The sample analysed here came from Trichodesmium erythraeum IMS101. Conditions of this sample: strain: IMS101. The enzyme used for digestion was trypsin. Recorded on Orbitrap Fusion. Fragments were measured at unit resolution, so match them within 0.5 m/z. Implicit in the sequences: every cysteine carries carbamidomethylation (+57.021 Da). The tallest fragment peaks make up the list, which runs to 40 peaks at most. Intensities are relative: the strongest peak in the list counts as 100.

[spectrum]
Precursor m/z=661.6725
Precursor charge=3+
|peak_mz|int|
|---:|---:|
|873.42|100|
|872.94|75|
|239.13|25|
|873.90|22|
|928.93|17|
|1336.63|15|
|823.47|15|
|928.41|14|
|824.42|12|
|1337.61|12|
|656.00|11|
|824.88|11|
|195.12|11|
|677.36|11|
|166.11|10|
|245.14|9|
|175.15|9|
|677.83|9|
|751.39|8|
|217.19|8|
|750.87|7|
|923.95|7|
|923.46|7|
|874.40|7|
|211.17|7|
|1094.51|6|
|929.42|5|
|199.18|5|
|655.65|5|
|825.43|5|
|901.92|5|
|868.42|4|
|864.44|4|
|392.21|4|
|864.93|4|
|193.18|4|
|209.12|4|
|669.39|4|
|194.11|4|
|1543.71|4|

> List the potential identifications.
HTPFFPNYRPQFYIR - 99%

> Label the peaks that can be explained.
y1 175.15, y6 823.47, y10++ 677.36, y11++ 751.39, y12++ 824.88, y13++ 873.42, y14++ 923.95, b2 239.13, y10-NH3 1336.63, a2 211.17, p-H2O+++ 656.00, y10-NH3 iso1 1337.61

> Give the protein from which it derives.
Elongation factor Tu (tuf, Q118Z2), residues 330 to 344.

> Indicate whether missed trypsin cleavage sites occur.
Missed sites: 0.

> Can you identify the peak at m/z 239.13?
You are looking at b2 at m/z 239.13, which corresponds to the first 2 residues (HT), charge 1+.

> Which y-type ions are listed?
y1, y6, y10, y11, y12, y13 and y14.